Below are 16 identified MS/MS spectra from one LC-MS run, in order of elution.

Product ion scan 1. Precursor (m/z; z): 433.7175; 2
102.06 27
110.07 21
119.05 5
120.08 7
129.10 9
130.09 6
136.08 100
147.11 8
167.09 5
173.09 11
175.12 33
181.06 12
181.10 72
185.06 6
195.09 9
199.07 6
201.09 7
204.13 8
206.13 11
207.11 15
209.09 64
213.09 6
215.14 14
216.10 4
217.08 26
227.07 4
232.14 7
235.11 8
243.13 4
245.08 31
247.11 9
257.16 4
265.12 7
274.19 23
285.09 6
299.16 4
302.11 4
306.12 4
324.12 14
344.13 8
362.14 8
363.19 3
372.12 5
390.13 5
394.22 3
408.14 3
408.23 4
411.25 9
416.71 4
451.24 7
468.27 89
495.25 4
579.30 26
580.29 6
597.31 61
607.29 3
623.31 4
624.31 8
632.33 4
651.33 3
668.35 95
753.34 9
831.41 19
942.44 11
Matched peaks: y(1) +K = 147.11, y(2) +G = 204.13, y(4) +GF = 408.23, y(5) +S = 495.25, y(6) +E = 624.31, y(7) +E = 753.34, b(2) +IE = 243.13, y(1)-H2O = 129.10, y(1)-NH3 = 130.09, a(2) = 215.14, immonium E = 102.06, immonium F = 120.08
Likeliest peptide: IEESGFGK
Conf.: 0.90
Calculated mass: 865.4181 Da | Backbone bonds with an ion: 6 of 7 | Protein: Formate--tetrahydrofolate ligase (fhs, S6A2T9) | Location: 434-441 | Neutral mass: 865.420 Da
Probably co-isolated: EPDEYAEGHVR [z=3] - y(1) = 175.12, y(2) = 274.19, y(3) = 411.25, y(4) = 468.27, y(5) = 597.31, y(6) = 668.35, y(7) = 831.41

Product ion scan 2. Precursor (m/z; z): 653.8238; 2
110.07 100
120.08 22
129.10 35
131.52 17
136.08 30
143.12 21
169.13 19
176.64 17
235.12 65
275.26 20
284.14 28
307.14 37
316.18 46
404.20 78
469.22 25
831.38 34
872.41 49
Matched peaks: y(2) +C[Carbamidomethyl]K = 307.14, y(3) +P = 404.20, y(7) = 872.41, b(2) +HP = 235.12, y(1)-H2O = 129.10, b(3)-H2O = 316.18, PW internal = 284.14, PWGQ internal = 469.22, immonium H = 110.07
Likeliest peptide: HPVTPWGQPC[Carbamidomethyl]K
Conf.: 0.90
Calculated mass: 1305.6288 Da | Backbone bonds with an ion: 4 of 10 | Protein: Large ribosomal subunit protein uL2 (rplB, S5ZR21) | Location: 243-253 | Neutral mass: 1305.633 Da

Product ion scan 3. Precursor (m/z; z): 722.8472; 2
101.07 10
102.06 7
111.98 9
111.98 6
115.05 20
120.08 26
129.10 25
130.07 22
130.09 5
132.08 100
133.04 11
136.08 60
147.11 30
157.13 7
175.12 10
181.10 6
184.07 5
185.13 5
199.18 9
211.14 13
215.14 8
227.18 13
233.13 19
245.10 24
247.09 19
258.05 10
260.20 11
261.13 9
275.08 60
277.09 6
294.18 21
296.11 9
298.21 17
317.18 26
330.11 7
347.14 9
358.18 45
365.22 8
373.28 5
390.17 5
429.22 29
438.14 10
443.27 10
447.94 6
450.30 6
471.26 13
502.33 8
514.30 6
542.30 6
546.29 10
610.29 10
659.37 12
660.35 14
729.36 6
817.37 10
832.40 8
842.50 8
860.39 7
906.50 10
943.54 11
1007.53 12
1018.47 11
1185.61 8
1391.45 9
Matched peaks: y(1) +K = 147.11, y(2) +L = 260.20, y(3) +I = 373.28, y(4) +E = 502.33, y(8) = 906.50, b(2) +NC[Carbamidomethyl] = 275.08, b(3) +Y = 438.14, y(1)-H2O = 129.10, y(1)-NH3 = 130.09, y(8)-CH4SO = 842.50, y(9)-CH4SO = 943.54, b(2)-NH3 = 258.05, a(2) = 247.09, immonium E = 102.06, immonium C(cam) = 133.04, immonium Y = 136.08
Likeliest peptide: NC[Carbamidomethyl]YTGSLM[Oxidation]EILK
Conf.: 0.99
Calculated mass: 1443.6738 Da | Backbone bonds with an ion: 7 of 11 | Protein: Iron compound ABC transporter periplasmic iron compound-binding protein (TPE_0067, S5ZRD8) | Location: 195-206 | Neutral mass: 1443.680 Da

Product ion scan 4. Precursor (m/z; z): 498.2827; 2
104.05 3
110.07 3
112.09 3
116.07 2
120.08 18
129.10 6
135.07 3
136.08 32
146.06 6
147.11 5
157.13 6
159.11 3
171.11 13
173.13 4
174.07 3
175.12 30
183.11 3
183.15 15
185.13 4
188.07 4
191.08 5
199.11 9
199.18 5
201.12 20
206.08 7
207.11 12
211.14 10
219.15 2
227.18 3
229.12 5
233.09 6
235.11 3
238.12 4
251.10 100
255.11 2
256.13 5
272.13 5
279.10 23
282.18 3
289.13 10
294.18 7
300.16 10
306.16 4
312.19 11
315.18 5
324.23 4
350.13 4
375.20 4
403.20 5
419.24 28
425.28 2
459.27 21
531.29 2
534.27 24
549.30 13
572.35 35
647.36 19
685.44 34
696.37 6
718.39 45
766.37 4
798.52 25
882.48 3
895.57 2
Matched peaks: y(1) +K = 147.11, y(2) +F = 294.18, y(5) +PSA = 549.30, y(6) +F = 696.37, y(8) +SV = 882.48, b(2) +LS = 201.12, y(1)-H2O = 129.10, y(5)-H2O = 531.29, b(2)-H2O = 183.11, b(3)-H2O = 282.18, a(2) = 173.13, immonium F = 120.08
Likeliest peptide: LSVFPSAFK
Conf.: 0.90
Calculated mass: 994.5488 Da | Backbone bonds with an ion: 6 of 8 | Protein: 76K protein (TPE_0631, S5ZKQ0) | Location: 466-474 | Neutral mass: 994.551 Da
Probably co-isolated: TPLLLGLNR [z=2] - y(1) = 175.12, b(2) = 199.11, b(3) = 312.19, b(4) = 425.28, y(4) = 459.27, y(5) = 572.35, y(6) = 685.44, y(7) = 798.52, y(8) = 895.57

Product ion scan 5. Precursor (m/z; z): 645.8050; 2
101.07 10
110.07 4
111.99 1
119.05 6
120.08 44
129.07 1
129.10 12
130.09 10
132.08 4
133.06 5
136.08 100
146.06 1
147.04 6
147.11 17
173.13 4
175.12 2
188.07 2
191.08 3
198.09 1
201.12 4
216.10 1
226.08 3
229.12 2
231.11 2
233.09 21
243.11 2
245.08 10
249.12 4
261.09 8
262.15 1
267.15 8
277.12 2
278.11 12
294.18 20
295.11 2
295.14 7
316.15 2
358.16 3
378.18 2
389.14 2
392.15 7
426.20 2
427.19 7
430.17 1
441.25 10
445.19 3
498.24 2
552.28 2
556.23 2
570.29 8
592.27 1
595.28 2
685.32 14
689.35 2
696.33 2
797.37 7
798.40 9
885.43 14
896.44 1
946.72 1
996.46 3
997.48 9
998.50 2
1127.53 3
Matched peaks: y(1) +K = 147.11, y(2) +F = 294.18, y(3) +F = 441.25, y(4) +E = 570.29, y(5) +D = 685.32, y(6) +L = 798.40, y(7) +S = 885.43, y(9) +NQ = 1127.53, b(2) +YN = 278.11, y(1)-H2O = 129.10, y(1)-NH3 = 130.09, y(4)-H2O = 552.28, y(8)-NH3 = 996.46, y(8)-H2O(2+) = 498.24, b(2)-NH3 = 261.09, b(3)-NH3 = 389.14, SL-CO internal = 173.13, QS-H2O internal = 198.09, SL internal = 201.12, QS internal = 216.10, LD internal = 229.12, NQ internal = 243.11, DE internal = 245.08, EF-CO internal = 249.12, FF-CO internal = 267.15, EF internal = 277.12, FF internal = 295.14, SLD internal = 316.15, LDE internal = 358.16, DEF internal = 392.15, SLDE internal = 445.19, immonium Q = 101.07, immonium F = 120.08, immonium Y = 136.08
Likeliest peptide: YNQSLDEFFK
Conf.: 0.99
Calculated mass: 1289.5928 Da | Backbone bonds with an ion: 9 of 9 | Protein: Basic membrane protein (TPE_2259, S6A1J5) | Location: 121-130 | Neutral mass: 1289.595 Da

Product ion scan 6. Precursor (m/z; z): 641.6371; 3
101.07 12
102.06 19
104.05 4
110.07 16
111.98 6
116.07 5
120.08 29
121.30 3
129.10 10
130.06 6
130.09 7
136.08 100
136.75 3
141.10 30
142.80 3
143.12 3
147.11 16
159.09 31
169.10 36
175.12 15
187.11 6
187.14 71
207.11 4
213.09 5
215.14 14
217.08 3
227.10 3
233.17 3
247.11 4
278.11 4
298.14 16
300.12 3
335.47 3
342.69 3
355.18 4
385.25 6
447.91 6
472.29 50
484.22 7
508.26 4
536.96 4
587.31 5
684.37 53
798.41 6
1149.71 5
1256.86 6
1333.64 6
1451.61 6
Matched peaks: y(1) +R = 175.12, y(3) +PI = 385.25, y(4) +S = 472.29, y(5) +D = 587.31, y(6) +P = 684.37, y(6)(2+) = 342.69, y(7) +N = 798.41, b(2) +VS = 187.11, b(12) = 1451.61, b(2)-H2O = 169.10, b(3)-H2O = 298.14, PD internal = 213.09, SE internal = 217.08, YN internal = 278.11, PAW internal = 355.18, PAWE internal = 484.22, immonium E = 102.06, immonium Y = 136.08, immonium W = 159.09
Likeliest peptide: VSEYPAWEYNPDSPIR
Conf.: 0.90
Calculated mass: 1921.8846 Da | Backbone bonds with an ion: 7 of 15 | Protein: Cytosol non-specific dipeptidase (TPE_1481, S6A3Z7) | Location: 390-405 | Neutral mass: 1921.889 Da

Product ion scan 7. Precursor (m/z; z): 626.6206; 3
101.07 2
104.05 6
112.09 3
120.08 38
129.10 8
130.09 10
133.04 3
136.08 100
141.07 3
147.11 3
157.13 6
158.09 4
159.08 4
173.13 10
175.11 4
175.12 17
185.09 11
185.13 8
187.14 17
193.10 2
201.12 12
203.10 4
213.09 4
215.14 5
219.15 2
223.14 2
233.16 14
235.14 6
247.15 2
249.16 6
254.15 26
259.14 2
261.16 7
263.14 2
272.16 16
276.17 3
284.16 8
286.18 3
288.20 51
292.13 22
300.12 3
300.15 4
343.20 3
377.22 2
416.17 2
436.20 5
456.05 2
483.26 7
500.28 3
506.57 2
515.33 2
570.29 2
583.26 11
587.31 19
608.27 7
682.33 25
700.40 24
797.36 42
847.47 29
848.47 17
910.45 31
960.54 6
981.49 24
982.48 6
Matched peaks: y(1) +K = 147.11, y(2) +N = 261.16, y(5) +AEM[Oxidation] = 608.27, b(2) +TT = 203.10, y(1)-H2O = 129.10, y(1)-NH3 = 130.09, b(2)-H2O = 185.09, b(3)-H2O = 284.16, a(2) = 175.11, immonium M = 104.05, immonium F = 120.08
Likeliest peptide: TTVFLSDMNNFAEM[Oxidation]NK
Conf.: 0.85
Calculated mass: 1876.8335 Da | Backbone bonds with an ion: 4 of 15 | Neutral mass: 1876.840 Da
Probably co-isolated: ASLALDVFC[Carbamidomethyl]TR [z=2] - b(2) = 159.08, y(1) = 175.12, b(3) = 272.16, y(2) = 276.17, b(4) = 343.20, y(3) = 436.20, y(4) = 583.26, y(5) = 682.33, y(6) = 797.36, y(7) = 910.45

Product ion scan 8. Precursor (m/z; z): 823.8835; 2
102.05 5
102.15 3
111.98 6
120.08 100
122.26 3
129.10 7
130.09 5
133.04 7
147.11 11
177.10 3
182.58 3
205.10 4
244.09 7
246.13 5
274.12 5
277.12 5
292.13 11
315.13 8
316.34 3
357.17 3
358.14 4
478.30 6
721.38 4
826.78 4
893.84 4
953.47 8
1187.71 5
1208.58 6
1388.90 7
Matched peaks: y(1) +K = 147.11, y(4) +AFI = 478.30, y(6) +NE = 721.38, y(8) +TM = 953.47, b(3) +SGF = 292.13, y(1)-H2O = 129.10, y(1)-NH3 = 130.09, y(10)-H2O = 1208.58, b(3)-H2O = 274.12, GF-CO internal = 177.10, GF internal = 205.10, NE internal = 244.09, FE internal = 277.12, NEA internal = 315.13, immonium E = 102.05, immonium F = 120.08, immonium C(cam) = 133.04
Likeliest peptide: SGFEC[Carbamidomethyl]LTMNEAFIK
Conf.: 0.90
Calculated mass: 1645.7480 Da | Backbone bonds with an ion: 5 of 13 | Protein: tRNA synthetase, class II (TPE_0416, S5ZK22) | Location: 149-162 | Neutral mass: 1645.752 Da

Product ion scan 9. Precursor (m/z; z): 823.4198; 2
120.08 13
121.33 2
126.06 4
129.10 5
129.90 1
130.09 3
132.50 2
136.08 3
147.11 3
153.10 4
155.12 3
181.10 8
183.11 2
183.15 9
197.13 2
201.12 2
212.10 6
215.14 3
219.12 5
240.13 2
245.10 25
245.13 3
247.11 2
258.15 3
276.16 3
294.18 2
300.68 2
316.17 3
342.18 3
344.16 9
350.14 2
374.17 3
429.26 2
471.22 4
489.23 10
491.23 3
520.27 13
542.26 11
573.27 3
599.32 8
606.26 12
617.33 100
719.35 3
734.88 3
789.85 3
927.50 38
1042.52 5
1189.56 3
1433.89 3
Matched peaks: y(1) +K = 147.11, y(2) +E = 276.16, y(4) +PF = 520.27, y(5) +P = 617.33, y(8) +PNV = 927.50, y(9) +D = 1042.52, y(1)-H2O = 129.10, y(1)-NH3 = 130.09, y(2)-H2O = 258.15, y(5)-H2O = 599.32, b(3)-CH4SO = 294.18, a(2) = 183.15, VP internal = 197.13, PN internal = 212.10, M[Oxidation]V-CO internal = 219.12, PM[Oxidation] internal = 245.10, PF internal = 245.13, M[Oxidation]V internal = 247.11, PPF internal = 342.18, PM[Oxidation]V internal = 344.16, PM[Oxidation]VF internal = 491.23, PM[Oxidation]VFD internal = 606.26, immonium F = 120.08
Likeliest peptide: IPM[Oxidation]VFDPNVPPFEK
Conf.: 0.90
Calculated mass: 1644.8222 Da | Backbone bonds with an ion: 6 of 13 | Protein: Methyl-accepting chemotaxis protein (TPE_1170, S5ZU28) | Location: 58-71 | Neutral mass: 1644.825 Da

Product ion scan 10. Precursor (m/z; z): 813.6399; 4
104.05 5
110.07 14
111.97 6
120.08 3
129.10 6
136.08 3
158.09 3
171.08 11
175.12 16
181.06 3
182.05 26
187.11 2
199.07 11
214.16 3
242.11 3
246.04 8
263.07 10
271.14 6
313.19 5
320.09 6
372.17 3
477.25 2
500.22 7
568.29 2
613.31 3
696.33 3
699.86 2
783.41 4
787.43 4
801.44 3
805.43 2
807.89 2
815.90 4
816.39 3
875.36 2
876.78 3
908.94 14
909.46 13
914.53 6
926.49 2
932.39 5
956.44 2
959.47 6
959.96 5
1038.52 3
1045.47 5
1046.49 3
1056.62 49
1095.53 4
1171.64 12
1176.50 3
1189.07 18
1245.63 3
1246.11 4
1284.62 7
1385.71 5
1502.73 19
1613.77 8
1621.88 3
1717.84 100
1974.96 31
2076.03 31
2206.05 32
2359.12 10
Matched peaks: y(1) +R = 175.12, y(7) = 787.43, y(9) +LR = 1056.62, y(10) +D = 1171.64, y(13) +SED = 1502.73, y(14)(2+) +Q = 815.90, y(15) +S = 1717.84, y(16)(2+) +V = 908.94, y(17)(2+) +T = 959.47, y(18) +G = 1974.96, y(19) +T = 2076.03, y(19)(2+) = 1038.52, y(22)(2+) +GIM = 1189.07, y(23)(2+) +I = 1245.63, b(2) +DM[Oxidation] = 263.07, b(3) +G = 320.09, b(8) = 875.36, b(9) +G = 932.39, b(10) +I = 1045.47, b(11) +M = 1176.50, y(1)-NH3 = 158.09, y(8)-NH3 = 926.49, y(12)-NH3(2+) = 699.86, y(14)-NH3 = 1613.77, y(20)-NH3(2+) = 1095.53, y(22)-H2O = 2359.12, b(2)-CH4SO = 199.07, VS internal = 187.11, AYH internal = 372.17, immonium M = 104.05, immonium H = 110.07, immonium Y = 136.08
Likeliest peptide: DM[Oxidation]GAAYHIGIMTGTVSQSEDDLRGAEELIR
Conf.: 0.99
Calculated mass: 3250.5234 Da | Backbone bonds with an ion: 17 of 29 | Protein: Lipoprotein (TPE_2481, S6A1W7) | Location: 35-64 | Neutral mass: 3250.530 Da

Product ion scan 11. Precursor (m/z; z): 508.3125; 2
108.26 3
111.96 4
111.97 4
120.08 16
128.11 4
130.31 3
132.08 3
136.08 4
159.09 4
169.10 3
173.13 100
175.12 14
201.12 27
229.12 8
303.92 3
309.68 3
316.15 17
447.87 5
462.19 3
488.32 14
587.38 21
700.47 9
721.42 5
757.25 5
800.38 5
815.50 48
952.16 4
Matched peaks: y(1) +R = 175.12, y(4) +SLL = 488.32, y(5) +V = 587.38, y(6) +I = 700.47, y(7) +D = 815.50, b(2) +SI = 201.12, b(3) +D = 316.15, a(2) = 173.13, ID internal = 229.12
Likeliest peptide: SIDIVSLLR
Conf.: 0.99
Calculated mass: 1014.6073 Da | Backbone bonds with an ion: 5 of 8 | Protein: Voltage-gated chloride channel (TPE_1774, S6A0L9) | Location: 42-50 | Neutral mass: 1014.610 Da

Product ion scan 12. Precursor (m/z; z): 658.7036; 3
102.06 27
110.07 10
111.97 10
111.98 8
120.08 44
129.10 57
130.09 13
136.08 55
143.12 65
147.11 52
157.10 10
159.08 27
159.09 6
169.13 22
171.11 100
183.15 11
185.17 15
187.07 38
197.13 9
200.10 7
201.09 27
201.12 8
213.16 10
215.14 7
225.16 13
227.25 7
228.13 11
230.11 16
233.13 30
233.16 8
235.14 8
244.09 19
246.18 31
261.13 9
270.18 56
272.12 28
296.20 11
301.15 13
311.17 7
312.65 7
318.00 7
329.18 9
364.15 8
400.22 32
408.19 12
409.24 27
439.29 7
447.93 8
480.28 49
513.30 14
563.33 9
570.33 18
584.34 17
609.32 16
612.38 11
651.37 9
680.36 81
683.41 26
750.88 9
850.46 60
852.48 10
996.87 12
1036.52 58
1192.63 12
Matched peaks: y(1) +K = 147.11, y(2) +V = 246.18, y(3) +Y = 409.24, y(4) +A = 480.28, y(5) +E = 609.32, y(6) +A = 680.36, y(8) +GI = 850.46, y(10) +GE = 1036.52, y(12) +GV = 1192.63, b(2) +VA = 171.11, b(3) +V = 270.18, b(7) = 612.38, b(8) +A = 683.41, y(1)-H2O = 129.10, y(1)-NH3 = 130.09, a(2) = 143.12, VG internal = 157.10, TG internal = 159.08, VI-CO internal = 185.17, GE internal = 187.07, IT-H2O internal = 197.13, GAA internal = 200.10, AE internal = 201.09, VI internal = 213.16, IT internal = 215.14, AVG internal = 228.13, TGA internal = 230.11, GEG internal = 244.09, AEA internal = 272.12, TGAA internal = 301.15, EAY internal = 364.15, immonium E = 102.06, immonium Y = 136.08
Likeliest peptide: VAVITGAAVGVGEGIAEAYVK
Conf.: 0.99
Calculated mass: 1973.0833 Da | Backbone bonds with an ion: 13 of 20 | Protein: 3-oxoacyl-[acyl-carrier protein] reductase (fabG, S6A3A6) | Location: 8-28 | Neutral mass: 1973.089 Da

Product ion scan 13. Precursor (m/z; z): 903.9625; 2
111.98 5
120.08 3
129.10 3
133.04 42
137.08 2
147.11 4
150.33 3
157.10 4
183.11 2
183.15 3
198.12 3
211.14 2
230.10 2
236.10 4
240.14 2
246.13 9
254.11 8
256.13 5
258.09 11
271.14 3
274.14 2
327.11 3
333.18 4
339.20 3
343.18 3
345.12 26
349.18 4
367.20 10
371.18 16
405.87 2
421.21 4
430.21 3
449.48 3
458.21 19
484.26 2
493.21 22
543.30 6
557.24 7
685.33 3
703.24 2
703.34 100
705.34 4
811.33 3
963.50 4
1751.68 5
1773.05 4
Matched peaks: y(1) +K = 147.11, y(3) +GE = 333.18, y(4) +C[Carbamidomethyl] = 493.21, y(6) +PL = 703.34, y(8) +FI = 963.50, b(3) +SPC[Carbamidomethyl] = 345.12, b(4) +L = 458.21, y(1)-H2O = 129.10, y(6)-H2O = 685.33, b(3)-H2O = 327.11, a(2) = 157.10, IP-CO internal = 183.15, IP internal = 211.14, PC[Carbamidomethyl]-CO internal = 230.10, SSV-H2O internal = 256.13, PC[Carbamidomethyl] internal = 258.09, SSV internal = 274.14, PC[Carbamidomethyl]L internal = 371.18, SSVF internal = 421.21, PC[Carbamidomethyl]LI internal = 484.26, PLC[Carbamidomethyl]GE internal = 557.24, immonium F = 120.08, immonium C(cam) = 133.04
Likeliest peptide: SPC[Carbamidomethyl]LISSVFIPLC[Carbamidomethyl]GEK
Conf.: 0.90
Calculated mass: 1805.9056 Da | Backbone bonds with an ion: 7 of 15 | Protein: Choline/carnitine/betaine transporter OpuD1 (opuD1, S5ZJ74) | Location: 161-176 | Neutral mass: 1805.910 Da

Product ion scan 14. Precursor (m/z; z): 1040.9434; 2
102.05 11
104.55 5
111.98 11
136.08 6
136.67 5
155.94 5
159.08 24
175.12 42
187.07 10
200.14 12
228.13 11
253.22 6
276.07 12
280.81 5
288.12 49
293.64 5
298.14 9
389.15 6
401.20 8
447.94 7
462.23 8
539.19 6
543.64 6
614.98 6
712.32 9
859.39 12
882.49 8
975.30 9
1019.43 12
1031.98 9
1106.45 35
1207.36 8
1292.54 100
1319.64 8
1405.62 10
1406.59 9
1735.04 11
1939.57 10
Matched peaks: y(1) +R = 175.12, y(4) +TAD = 462.23, y(6) +SY = 712.32, y(7) +F = 859.39, y(8) +C[Carbamidomethyl] = 1019.43, y(9) +S = 1106.45, y(10) +W = 1292.54, y(11) +I = 1405.62, b(2) +TG = 159.08, b(3) +E = 288.12, b(4) +I = 401.20, GE internal = 187.07, DC[Carbamidomethyl] internal = 276.07, IDC[Carbamidomethyl] internal = 389.15, immonium E = 102.05, immonium Y = 136.08
Likeliest peptide: TGEIDC[Carbamidomethyl]IWSC[Carbamidomethyl]FSYTADR
Conf.: 0.99
Calculated mass: 2079.8666 Da | Backbone bonds with an ion: 11 of 16 | Protein: Amino acid ABC transporter amino acid-binding protein (TPE_0549, S5ZSH8) | Location: 111-127 | Neutral mass: 2079.872 Da

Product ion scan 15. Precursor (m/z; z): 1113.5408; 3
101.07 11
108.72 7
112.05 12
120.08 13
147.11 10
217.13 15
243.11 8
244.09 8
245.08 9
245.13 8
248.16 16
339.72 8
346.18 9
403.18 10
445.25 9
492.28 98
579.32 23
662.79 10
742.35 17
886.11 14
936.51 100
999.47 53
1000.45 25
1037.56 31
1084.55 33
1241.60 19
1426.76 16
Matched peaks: y(1) +K = 147.11, y(2) +T = 248.16, y(4) +PF = 492.28, y(5) +S = 579.32, y(8) +PFL = 936.51, y(9) +T = 1037.56, y(12) +EFL = 1426.76, b(3) +DMR = 403.18, b(9) = 999.47, b(13)(2+) = 742.35, PF-CO internal = 217.13, QN internal = 243.11, NE internal = 244.09, DE internal = 245.08, PF internal = 245.13, TPF internal = 346.18, immonium Q = 101.07, immonium F = 120.08
Likeliest peptide: DMRPSGNLQIQNEQDADEFLTPFLSPFTK
Conf.: 0.90
Calculated mass: 3337.5925 Da | Backbone bonds with an ion: 10 of 28 | Protein: Chemotaxis protein CheW (cheW-1, S6A3I6) | Location: 238-266 | Neutral mass: 3337.601 Da

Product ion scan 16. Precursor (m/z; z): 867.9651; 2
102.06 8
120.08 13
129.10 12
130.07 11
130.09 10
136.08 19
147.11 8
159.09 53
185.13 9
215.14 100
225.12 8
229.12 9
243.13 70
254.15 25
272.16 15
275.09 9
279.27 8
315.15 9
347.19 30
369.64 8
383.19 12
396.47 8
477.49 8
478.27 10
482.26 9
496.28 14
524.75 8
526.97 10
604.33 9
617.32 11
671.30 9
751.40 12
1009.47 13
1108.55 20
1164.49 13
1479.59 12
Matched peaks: y(1) +K = 147.11, y(3) +AE = 347.19, y(6) +SAV = 604.33, y(7) +F = 751.40, y(10) +VEE = 1108.55, b(2) +EL = 243.13, y(1)-H2O = 129.10, y(1)-NH3 = 130.09, b(2)-H2O = 225.12, b(5)-H2O = 496.28, a(1) = 102.06, a(2) = 215.14, VE internal = 229.12, LGT-H2O internal = 254.15, LGT internal = 272.16, immonium F = 120.08
Likeliest peptide: ELLGTIVEEFSAVAEK
Conf.: 0.90
Calculated mass: 1733.9087 Da | Backbone bonds with an ion: 6 of 15 | Protein: 2-dehydropantoate 2-reductase (TPE_0341, S5ZJV2) | Location: 214-229 | Neutral mass: 1733.916 Da

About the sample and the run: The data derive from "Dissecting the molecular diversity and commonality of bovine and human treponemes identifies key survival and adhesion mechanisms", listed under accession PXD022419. Experimental condition: organism: Treponema pedis; material: cell pellet. Digestion of the proteins employed trypsin. Data acquired on Q Exactive.